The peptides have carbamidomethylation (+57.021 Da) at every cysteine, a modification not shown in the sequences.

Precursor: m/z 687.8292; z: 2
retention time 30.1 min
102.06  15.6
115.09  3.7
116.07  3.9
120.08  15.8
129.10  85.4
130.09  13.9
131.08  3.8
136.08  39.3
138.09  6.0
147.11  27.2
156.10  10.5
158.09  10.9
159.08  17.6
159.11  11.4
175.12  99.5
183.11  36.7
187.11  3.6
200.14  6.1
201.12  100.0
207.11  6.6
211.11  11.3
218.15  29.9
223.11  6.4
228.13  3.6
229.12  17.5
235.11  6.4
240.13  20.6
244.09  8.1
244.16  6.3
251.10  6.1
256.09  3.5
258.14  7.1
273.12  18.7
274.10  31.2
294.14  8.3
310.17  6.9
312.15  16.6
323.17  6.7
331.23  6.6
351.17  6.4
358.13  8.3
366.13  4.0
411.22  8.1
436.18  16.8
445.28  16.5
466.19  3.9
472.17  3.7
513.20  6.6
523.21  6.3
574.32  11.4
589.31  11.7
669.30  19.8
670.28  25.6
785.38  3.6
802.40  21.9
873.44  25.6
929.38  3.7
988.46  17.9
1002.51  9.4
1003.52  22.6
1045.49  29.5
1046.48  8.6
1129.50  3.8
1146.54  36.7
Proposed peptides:
- EVTGDANNENIAK [0.99]
Error: +1.1 ppm | Matched intensity: 54% | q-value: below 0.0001 | From protein: RDH13 (MEDL_62962, A0A8S3UZ56) | Organism: Mytilus edulis | Precursor neutral mass: 1373.644 Da
Annotation:
102.06  15.6 <a1>
115.09  3.7 <unknown>
116.07  3.9 <unknown>
120.08  15.8 <unknown>
129.10  85.4 <y1-H2O>
130.09  13.9 <y1-NH3>
131.08  3.8 <unknown>
136.08  39.3 <unknown>
138.09  6.0 <unknown>
147.11  27.2 <y1>
156.10  10.5 <unknown>
158.09  10.9 <unknown>
159.08  17.6 <unknown>
159.11  11.4 <unknown>
175.12  99.5 <unknown>
183.11  36.7 <unknown>
187.11  3.6 <unknown>
200.14  6.1 <y2-H2O>
201.12  100.0 <a2>
207.11  6.6 <unknown>
211.11  11.3 <b2-H2O>
218.15  29.9 <y2>
223.11  6.4 <unknown>
228.13  3.6 <unknown>
229.12  17.5 <b2>
235.11  6.4 <unknown>
240.13  20.6 <int VTG-H2O>
244.09  8.1 <int GDA>
244.16  6.3 <unknown>
251.10  6.1 <unknown>
256.09  3.5 <int TGD-H2O>
258.14  7.1 <int VTG>
273.12  18.7 <unknown>
274.10  31.2 <int TGD>
294.14  8.3 <unknown>
310.17  6.9 <unknown>
312.15  16.6 <b3-H2O>
323.17  6.7 <unknown>
331.23  6.6 <y3>
351.17  6.4 <unknown>
358.13  8.3 <int NNE>
366.13  4.0 <unknown>
411.22  8.1 <unknown>
436.18  16.8 <unknown>
445.28  16.5 <y4>
466.19  3.9 <unknown>
472.17  3.7 <unknown>
513.20  6.6 <unknown>
523.21  6.3 <unknown>
574.32  11.4 <y5>
589.31  11.7 <unknown>
669.30  19.8 <unknown>
670.28  25.6 <unknown>
785.38  3.6 <y7-NH3>
802.40  21.9 <y7>
873.44  25.6 <y8>
929.38  3.7 <unknown>
988.46  17.9 <y9>
1002.51  9.4 <unknown>
1003.52  22.6 <unknown>
1045.49  29.5 <y10>
1046.48  8.6 <unknown>
1129.50  3.8 <y11-NH3>
1146.54  36.7 <y11>

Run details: organism=Mytilus edulis. Recorded for this sample: material: digestive gland mitochondria; extract: phosphoprotein enrichment; treatment: hypoxia-reoxygenation (10 min anoxia, 15 min reoxygenation). Cleavage enzyme: trypsin. Data were collected on Q Exactive.